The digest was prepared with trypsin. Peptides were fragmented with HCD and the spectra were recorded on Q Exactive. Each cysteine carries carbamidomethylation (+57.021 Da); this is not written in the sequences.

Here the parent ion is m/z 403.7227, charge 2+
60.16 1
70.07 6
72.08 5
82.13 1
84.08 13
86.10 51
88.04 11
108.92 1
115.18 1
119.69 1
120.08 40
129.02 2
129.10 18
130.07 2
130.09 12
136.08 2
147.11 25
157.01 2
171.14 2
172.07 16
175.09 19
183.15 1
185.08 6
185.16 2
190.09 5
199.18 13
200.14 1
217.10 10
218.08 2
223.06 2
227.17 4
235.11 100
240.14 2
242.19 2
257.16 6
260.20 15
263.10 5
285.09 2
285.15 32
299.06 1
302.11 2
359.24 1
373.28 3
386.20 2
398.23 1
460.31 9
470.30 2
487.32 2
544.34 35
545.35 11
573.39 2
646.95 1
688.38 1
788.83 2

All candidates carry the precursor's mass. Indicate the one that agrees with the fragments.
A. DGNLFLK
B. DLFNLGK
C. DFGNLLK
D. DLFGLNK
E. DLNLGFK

C, namely DFGNLLK. Totals of matched b and y ions: 2 for A, 1 for B, 6 for C, 1 for D and 1 for E.

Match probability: 0.98
Peak identities: 84.08 = immonium K-NH3, 86.10 = immonium L/I, 88.04 = a1, 120.08 = immonium F, 129.10 = y1-H2O, 130.09 = y1-NH3, 147.11 = y1, 172.07 = int(GN), 199.18 = int(LL-CO), 227.17 = int(LL), 235.11 = a2, 242.19 = y2-H2O, 260.20 = y2, 263.10 = b2, 285.15 = int(GNL), 302.11 = b3-H2O, 373.28 = y3, 398.23 = int(GNLL), 470.30 = y4-NH3, 487.32 = y4, 544.34 = y5